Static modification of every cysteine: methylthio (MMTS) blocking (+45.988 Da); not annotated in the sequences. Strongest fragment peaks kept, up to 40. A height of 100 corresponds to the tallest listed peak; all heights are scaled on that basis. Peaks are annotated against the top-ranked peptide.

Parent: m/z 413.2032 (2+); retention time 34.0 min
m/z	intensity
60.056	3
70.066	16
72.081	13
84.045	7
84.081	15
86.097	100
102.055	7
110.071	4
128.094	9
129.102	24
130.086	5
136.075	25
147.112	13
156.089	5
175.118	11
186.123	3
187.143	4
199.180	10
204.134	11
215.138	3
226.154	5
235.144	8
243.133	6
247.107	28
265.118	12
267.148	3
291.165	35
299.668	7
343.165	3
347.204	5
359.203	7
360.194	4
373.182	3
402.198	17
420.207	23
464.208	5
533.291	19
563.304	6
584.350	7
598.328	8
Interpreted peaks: y1 (147.11), y2 (204.13), y3 (291.17), y4 (420.21), y5 (533.29), y5^2 (267.15), y1-H2O (129.10), y1-NH3 (130.09), y2-H2O (186.12), y4-H2O (402.20), a1 (102.06), a2 (265.12), int(LE-CO) (215.14), int(LE) (243.13), Imm-E-H2O (84.05), Imm-K-NH3 (84.08), Imm-L/I (86.10), Imm-Y (136.08)
Top candidate: EYLESGK
Confidence: possible
Close rivals: EYIESGK (possible)
Precursor neutral mass: 824.392 Da

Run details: The specimen is from Saccharomyces cerevisiae. Sample conditions: material: whole cell lysate, affinity pulldown eluate; medium: YPD; time: mid-exponential phase. The digesting enzyme was trypsin. Instrument for these spectra: Q Exactive.